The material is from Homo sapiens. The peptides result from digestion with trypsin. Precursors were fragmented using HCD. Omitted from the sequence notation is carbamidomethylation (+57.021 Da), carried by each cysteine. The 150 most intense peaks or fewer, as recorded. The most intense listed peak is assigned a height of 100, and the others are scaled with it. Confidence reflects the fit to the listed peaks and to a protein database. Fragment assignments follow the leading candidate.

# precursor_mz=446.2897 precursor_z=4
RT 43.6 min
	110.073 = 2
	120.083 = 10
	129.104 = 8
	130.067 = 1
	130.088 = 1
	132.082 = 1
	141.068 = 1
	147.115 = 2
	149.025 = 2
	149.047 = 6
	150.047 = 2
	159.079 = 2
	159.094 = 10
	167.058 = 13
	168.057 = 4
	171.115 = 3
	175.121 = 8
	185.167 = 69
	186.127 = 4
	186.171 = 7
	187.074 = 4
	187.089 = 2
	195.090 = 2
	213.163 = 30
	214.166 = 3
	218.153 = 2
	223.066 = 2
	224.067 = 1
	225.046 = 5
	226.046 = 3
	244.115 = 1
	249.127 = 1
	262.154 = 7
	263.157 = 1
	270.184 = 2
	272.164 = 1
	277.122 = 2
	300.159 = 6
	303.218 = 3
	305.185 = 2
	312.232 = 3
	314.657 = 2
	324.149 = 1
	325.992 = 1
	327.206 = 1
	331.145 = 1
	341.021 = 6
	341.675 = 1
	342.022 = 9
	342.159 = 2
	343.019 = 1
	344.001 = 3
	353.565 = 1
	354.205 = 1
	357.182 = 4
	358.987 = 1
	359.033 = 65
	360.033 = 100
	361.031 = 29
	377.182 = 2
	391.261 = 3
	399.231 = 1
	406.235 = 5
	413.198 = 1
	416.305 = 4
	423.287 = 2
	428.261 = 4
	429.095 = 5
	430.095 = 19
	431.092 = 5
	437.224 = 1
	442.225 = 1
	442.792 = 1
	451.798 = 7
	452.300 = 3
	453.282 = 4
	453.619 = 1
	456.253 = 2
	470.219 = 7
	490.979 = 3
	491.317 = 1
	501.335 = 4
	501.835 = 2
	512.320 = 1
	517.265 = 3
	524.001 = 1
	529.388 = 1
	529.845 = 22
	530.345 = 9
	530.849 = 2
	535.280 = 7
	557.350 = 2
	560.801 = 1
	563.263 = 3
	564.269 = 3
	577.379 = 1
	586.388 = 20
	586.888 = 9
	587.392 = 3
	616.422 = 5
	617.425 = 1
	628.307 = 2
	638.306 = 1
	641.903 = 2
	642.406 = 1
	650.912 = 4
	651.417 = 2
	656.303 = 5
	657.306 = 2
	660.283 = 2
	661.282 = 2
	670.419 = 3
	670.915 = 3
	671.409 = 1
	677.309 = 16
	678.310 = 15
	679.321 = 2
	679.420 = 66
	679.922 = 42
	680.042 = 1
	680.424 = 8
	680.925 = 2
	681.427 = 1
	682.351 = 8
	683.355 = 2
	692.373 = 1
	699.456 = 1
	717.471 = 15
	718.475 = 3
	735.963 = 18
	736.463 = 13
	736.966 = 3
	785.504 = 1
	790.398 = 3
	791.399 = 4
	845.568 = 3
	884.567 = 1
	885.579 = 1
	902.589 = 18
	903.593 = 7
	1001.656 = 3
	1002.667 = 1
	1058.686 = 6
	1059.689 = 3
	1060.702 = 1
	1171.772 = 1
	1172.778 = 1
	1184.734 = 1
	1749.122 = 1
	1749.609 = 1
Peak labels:
ion	m/z
y1 +R	175.121
y2 +K	303.218
y3 +I	416.305
y4 +I	529.388
y5 +S	616.422
y6 +T	717.471
y7 +K	845.568
y7^2	423.287
y8 +G	902.589
y8^2	451.798
y9 +V	1001.656
y9^2	501.335
y10 +G	1058.686
y10^2	529.845
y10^3	353.565
y11 +L	1171.772
y11^2	586.388
y11^3	391.261
y12^2 +E	650.912
y13^2 +G	679.420
y13^3	453.282
y14^2 +I	735.963
y14^3	490.979
y15^2 +V	785.504
y15^3	524.001
b2 +VL	213.163
b3 +V	312.232
y6-18	699.456
y8-18^2	442.792
y11-18^2	577.379
y12-18^2	641.903
y13-18^2	670.419
a2	185.167
GE-28 internal	159.079
IG internal	171.115
GK internal	186.127
GE internal	187.074
VIG internal	270.184
IGE internal	300.159
LGVG internal	327.206
GELG internal	357.182
VIGE internal	399.231
a2 M+1	186.171
b2 M+1	214.166
y8^2 M+1	452.300
y13^3 M+1	453.619
y14^3 M+1	491.317
y9^2 M+1	501.835
y10^2 M+1	530.345
y10^2 M+2	530.849
y11^2 M+1	586.888
y11^2 M+2	587.392
y5 M+1	617.425
y12-18^2 M+1	642.406
y12^2 M+1	651.417
y13^2 M+1	679.922
y13^2 M+2	680.424
y13^2 M+3	680.925
y6 M+1	718.475
y14^2 M+1	736.463
y14^2 M+2	736.966
y8 M+1	903.593
y9 M+1	1002.667
y10 M+1	1059.689
y11 M+1	1172.778
Proposed sequence: VLVIGELGVGKTSIIKR (0.99)
Monoisotopic mass: 1781.1139 Da
Mass error: +8.9 ppm
Matched intensity: 51%
Source protein: Ras-related protein Rab-32 (RAB32, Q13637)
Taxon: Homo sapiens
Order not fixed by the main ion series: V1-L2